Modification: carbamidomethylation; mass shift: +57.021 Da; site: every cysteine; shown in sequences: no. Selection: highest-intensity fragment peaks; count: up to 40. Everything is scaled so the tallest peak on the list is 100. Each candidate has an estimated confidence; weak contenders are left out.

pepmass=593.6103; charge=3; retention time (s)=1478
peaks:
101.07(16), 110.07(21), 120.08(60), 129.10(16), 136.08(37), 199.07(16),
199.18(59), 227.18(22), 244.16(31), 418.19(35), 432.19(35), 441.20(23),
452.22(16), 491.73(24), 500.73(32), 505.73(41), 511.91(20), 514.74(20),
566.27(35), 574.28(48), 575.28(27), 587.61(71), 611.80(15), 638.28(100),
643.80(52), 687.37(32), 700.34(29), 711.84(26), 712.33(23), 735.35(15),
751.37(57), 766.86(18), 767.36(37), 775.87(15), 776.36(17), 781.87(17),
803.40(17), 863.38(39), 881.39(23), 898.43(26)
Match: ESYLHNHFIGEGM(ox)TK - confident, 99%
Elemental formula: C78H115N21O25S | Monoisotopic mass: 1777.8094 Da | Matched intensity: 68% | Cleavages seen: 8 of 14 | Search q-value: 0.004 | Termini: one end was not made by the enzyme | Order not shown by the fragments: E1-S2, N6-H7, G10-E11, G12-K15
Peak identities:
m/z 110.07: imm H
m/z 120.08: imm F
m/z 129.10: y1-H2O
m/z 136.08: imm Y
m/z 199.07: b2-H2O
m/z 432.19: b7-H2O++
m/z 441.20: b7++
m/z 452.22: y4
m/z 505.73: b8-H2O++
m/z 514.74: b8++
m/z 566.27: y10-H2O++
m/z 574.28: y6-CH4SO
m/z 575.28: y10++
m/z 587.61: precursor-H2O+++
m/z 611.80: y11-CH4SO++
m/z 638.28: y6
m/z 643.80: y11++
m/z 687.37: y7-CH4SO
m/z 700.34: y12++
m/z 751.37: y7
m/z 781.87: y13++
m/z 863.38: b7-H2O
m/z 881.39: b7
m/z 898.43: y8

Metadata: Recorded for this sample: run type: standard; material: synthetic tryptic peptide pool. Setup: Orbitrap Fusion ETD, HCD. The peptides are synthetic standards.